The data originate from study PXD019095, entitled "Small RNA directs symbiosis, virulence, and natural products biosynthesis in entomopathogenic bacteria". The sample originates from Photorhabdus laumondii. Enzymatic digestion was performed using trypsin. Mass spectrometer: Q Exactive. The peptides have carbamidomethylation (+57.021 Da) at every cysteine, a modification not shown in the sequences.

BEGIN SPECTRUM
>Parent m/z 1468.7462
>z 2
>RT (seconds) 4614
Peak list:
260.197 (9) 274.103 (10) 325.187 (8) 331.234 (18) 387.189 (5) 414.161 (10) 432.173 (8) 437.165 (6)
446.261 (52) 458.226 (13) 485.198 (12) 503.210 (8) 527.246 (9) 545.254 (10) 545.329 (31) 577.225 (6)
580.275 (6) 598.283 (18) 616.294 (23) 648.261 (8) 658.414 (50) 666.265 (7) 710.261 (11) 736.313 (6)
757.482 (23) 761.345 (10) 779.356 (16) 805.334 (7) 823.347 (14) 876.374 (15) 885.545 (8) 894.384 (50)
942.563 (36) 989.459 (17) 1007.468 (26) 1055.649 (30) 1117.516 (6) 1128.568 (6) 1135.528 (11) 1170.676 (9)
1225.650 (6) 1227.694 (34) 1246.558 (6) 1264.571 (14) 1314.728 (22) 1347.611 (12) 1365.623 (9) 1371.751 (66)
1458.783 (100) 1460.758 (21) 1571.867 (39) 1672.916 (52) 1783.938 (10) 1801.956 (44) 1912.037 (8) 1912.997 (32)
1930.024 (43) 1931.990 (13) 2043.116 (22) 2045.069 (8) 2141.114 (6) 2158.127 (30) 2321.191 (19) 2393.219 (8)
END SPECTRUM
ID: ALSADSAYDIQETLSGSGDLGQVLVDAIK, 99%
Mods: none | Share of listed intensity explained: 86% | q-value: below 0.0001 | Taxon: Photorhabdus laumondii | Observed mass: 2935.478 Da | Order not shown by the fragments: A1-D5, I28-K29
Ions assigned: y2 (260.20), int(SAD) (274.10), b4-H2O (325.19), y3 (331.23), int(LSAD) (387.19), int(DSAY) (437.17), y4 (446.26), b5 (458.23), b6-H2O (527.25), b6 (545.25), y5 (545.33), b7-H2O (598.28), b7 (616.29), y6 (658.41), y7 (757.48), b8-H2O (761.35), b8 (779.36), b9-H2O (876.37), y8 (885.55), b9 (894.38), y9 (942.56), b10-H2O (989.46), b10 (1007.47), y10 (1055.65), b11-H2O (1117.52), b11 (1135.53), y11 (1170.68), y12 (1227.69), b12-H2O (1246.56), b12 (1264.57), y13 (1314.73), b13-H2O (1347.61), b13 (1365.62), y14 (1371.75), y15 (1458.78), y16 (1571.87), y17 (1672.92), y18-H2O (1783.94), y18 (1801.96), y19-NH3 (1913.00), y19 (1930.02), y20 (2043.12), y21-NH3 (2141.11), y21 (2158.13), y22 (2321.19)